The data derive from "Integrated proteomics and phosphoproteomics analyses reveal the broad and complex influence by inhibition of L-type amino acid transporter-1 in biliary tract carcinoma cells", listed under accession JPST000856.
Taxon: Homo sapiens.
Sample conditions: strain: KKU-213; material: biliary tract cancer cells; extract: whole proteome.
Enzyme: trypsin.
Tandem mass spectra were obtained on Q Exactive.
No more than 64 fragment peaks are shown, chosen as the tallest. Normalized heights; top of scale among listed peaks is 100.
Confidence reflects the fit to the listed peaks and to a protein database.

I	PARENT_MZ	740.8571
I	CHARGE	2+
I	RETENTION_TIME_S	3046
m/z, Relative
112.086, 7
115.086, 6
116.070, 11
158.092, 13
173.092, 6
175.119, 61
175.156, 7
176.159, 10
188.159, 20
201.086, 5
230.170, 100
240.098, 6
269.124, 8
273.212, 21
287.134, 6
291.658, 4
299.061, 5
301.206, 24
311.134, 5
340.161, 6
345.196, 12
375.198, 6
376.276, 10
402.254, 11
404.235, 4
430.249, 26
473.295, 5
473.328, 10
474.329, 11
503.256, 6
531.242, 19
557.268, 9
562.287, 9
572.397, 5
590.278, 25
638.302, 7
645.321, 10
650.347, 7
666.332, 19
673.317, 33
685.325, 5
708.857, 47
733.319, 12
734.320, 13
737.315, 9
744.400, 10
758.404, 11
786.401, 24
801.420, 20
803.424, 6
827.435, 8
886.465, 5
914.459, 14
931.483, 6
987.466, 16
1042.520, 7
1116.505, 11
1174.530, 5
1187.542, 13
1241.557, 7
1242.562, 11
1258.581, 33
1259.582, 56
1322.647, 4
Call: [TMT6plex]-AEC[Carbamidomethyl]M[Oxidation]LQQAER (99%)
Mods: a TMT 6/10/11-plex tag on the N-terminus, carbamidomethylation on C3 and oxidation on M4 | Theoretical neutral mass: 1479.7013 Da | Error: -1.1 ppm | Intensity explained: 53% | Backbone bonds with an ion: 7 of 9 | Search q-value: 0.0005
What each peak is: y1 175.119; y3 375.198; y4 503.256; y6 744.400; b1 301.206; b2 430.249; b3 590.278; b4 737.315; y1-NH3 158.092; y2-NH3 287.134; y7-CH4SO 827.435; y8-CH4SO 987.466; y9-CH4SO 1116.505; b4-CH4SO 673.317; b5-CH4SO 786.401; b6-CH4SO 914.459; b7-CH4SO 1042.520; a1 273.212; a2 402.254; a3 562.287; precursor-CH4SO 2+ 708.857; imm. R-NH3 112.086; tag ion 230.170